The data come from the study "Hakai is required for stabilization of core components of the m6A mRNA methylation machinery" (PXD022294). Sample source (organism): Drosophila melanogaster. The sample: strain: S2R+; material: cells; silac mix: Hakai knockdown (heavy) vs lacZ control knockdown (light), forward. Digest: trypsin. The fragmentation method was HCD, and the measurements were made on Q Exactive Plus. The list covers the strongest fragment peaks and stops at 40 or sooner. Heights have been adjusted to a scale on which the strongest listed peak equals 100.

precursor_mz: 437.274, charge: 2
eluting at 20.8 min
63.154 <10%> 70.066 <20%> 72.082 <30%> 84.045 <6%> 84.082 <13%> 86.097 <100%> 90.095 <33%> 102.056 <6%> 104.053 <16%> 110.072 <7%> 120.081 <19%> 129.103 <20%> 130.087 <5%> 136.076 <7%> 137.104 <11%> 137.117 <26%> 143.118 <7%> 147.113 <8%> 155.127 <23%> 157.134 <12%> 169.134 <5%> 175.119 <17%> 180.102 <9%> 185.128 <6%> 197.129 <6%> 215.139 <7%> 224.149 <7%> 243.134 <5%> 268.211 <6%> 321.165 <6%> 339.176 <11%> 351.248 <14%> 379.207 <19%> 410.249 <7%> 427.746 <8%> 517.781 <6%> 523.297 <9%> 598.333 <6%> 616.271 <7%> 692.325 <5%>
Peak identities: -
What it could be: none found
Precursor neutral mass: 872.533 Da